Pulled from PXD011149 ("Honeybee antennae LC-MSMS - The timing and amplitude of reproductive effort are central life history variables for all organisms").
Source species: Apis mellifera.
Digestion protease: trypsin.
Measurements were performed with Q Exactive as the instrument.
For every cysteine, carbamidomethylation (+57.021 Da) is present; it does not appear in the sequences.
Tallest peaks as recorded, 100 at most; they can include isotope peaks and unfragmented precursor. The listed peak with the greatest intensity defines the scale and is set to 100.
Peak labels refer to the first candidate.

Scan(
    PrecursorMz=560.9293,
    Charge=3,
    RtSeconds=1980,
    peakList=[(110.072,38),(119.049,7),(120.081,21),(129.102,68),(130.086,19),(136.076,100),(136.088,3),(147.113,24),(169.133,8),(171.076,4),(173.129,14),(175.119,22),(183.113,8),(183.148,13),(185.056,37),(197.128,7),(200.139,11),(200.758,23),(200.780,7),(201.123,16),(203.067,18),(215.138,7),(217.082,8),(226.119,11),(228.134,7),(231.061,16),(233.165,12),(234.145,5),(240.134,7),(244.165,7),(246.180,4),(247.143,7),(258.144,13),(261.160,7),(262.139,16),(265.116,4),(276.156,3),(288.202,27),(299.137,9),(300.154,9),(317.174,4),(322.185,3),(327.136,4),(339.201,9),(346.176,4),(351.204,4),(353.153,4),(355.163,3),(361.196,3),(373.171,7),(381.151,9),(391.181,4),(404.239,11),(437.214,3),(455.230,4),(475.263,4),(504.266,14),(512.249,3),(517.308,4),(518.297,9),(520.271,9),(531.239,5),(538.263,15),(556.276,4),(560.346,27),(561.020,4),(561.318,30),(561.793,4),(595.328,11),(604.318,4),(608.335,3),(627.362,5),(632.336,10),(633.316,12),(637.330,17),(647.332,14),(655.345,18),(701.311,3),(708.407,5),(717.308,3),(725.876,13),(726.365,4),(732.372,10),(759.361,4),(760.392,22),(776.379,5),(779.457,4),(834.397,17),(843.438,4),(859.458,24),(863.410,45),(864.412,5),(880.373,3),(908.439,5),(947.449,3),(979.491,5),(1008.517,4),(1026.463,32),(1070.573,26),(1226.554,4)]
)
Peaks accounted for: y1 at 147.113 | y2 at 262.139 | y3 at 391.181 | y4 at 504.266 | y6 at 732.372 | y9 at 1070.573 | y10(2+) at 604.318 | b2 at 231.061 | y1-H2O at 129.102 | y1-NH3 at 130.086 | y3-H2O at 373.171 | b13-H2O(2+) at 701.311 | a2 at 203.067 | H immonium at 110.072
Suggested sequence: DDDGAHPIQVEIEDK
How sure: 99%
Mods: none; Calculated monoisotopic mass: 1679.7639 Da; Share of listed intensity explained: 22%; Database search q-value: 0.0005; From protein: CLIP domain-containing serine protease (550671, A0A7M7GM85); Measured neutral mass: 1679.766 Da; Order not shown by the fragments: D3-A5, P7-Q9, V10-E11